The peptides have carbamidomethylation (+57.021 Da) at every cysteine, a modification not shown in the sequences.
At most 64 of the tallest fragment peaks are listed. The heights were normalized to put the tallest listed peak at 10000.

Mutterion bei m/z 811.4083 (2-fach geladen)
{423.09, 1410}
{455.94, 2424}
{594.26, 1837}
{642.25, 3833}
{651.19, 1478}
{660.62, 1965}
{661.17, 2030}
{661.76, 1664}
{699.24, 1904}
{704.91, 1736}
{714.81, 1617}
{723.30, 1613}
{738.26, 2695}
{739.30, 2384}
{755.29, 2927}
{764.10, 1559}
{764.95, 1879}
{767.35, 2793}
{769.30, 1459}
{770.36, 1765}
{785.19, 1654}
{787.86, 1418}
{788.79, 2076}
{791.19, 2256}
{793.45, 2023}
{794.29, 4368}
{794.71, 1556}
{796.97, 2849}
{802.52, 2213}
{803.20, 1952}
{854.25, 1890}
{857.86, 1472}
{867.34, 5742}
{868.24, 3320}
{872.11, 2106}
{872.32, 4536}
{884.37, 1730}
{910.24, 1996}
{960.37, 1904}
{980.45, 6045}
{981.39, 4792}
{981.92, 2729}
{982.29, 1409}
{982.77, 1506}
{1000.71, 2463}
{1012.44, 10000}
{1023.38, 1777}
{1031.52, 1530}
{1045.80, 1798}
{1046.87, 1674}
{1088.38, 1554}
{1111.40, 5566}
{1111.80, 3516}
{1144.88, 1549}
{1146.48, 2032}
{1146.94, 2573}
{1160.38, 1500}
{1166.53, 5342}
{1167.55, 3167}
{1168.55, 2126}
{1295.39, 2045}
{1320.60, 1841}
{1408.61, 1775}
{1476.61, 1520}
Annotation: {"y3": 423.09, "b5": 642.25, "y5": 651.19, "y11++": 704.91, "y6": 738.26, "b6": 755.29, "prec-H2O++": 802.52, "y7": 867.34, "y7 isotope": 868.24, "b7": 884.37, "y8": 980.45, "y8 isotope": 981.39, "y9": 1166.53, "y9 isotope": 1167.55, "y11": 1408.61}
Leading candidate: VNLEWIESEVFEK
Confidence in the match: firm, 99%
Modifications: none
Chemical formula: C75H112N16O24
Monoisotopic mass: 1620.8035 Da
Precursor error: -0.9 ppm
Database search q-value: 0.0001
Measured neutral mass: 1620.802 Da
Residues the ladder does not order: V1-N2, L3-E4, E9-V10, F11-K13

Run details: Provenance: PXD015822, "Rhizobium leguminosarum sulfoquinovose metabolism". The sample was obtained from Rhizobium cf. leguminosarum. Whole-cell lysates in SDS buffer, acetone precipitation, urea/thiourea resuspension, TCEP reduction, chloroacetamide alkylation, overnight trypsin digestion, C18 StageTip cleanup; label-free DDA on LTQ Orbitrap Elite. Conditions of this sample: material: whole cell lysate; treatment: sulfoquinovose. The sample was digested using trypsin. Instrument used: LTQ Orbitrap Elite. Fragmentation used: CID. MS2 resolution: low (0.5 m/z tolerance).